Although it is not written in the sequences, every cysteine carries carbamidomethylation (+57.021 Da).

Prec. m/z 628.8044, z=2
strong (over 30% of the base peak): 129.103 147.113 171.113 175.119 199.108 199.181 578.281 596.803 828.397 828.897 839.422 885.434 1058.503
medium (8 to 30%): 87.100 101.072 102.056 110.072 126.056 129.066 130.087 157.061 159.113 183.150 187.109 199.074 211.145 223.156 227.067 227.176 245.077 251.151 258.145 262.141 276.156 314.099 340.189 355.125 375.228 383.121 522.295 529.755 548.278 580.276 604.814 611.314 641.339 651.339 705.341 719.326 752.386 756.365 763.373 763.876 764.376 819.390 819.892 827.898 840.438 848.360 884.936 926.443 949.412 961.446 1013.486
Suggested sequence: TPPLEEQAEDK - almost certain, 99%
Bond coverage: 7 of 10 | Organism: Homo sapiens | Observed mass: 1255.594 Da | Residues the ladder does not order: E6-E9
Annotation: 101.07 is imm. Q, 102.06 is imm. E, 129.10 is y1-H2O, 130.09 is y1-NH3, 147.11 is y1, 171.11 is a2, 199.11 is b2, 262.14 is y2, 340.19 is int. PLE, 529.76 is y9^2, 578.28 is y10^2, 719.33 is y6, 848.36 is y7, 961.45 is y8, 1058.50 is y9
Probable co-eluting peptide: EDSSSTEFVEK (2+, m/z 629.28): 245.08 is b2, 276.16 is y2, 522.30 is y4, 651.34 is y5, 752.39 is y6, 839.42 is y7, 926.44 is y8, 1013.49 is y9

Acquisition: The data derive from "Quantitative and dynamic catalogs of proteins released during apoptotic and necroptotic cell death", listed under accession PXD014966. The material is from Homo sapiens. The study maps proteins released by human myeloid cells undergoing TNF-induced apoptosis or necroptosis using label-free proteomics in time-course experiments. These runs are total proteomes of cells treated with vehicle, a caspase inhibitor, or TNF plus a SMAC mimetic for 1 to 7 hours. Urea denaturation and sonication, DTT reduction, iodoacetamide alkylation, LysC/trypsin overnight digestion, C18 StageTip cleanup; label-free LC-MS/MS on Orbitrap instruments. Sample conditions: time: 7 h; method: label-free. Proteins were subjected to digestion with trypsin. Fragmentation method: HCD.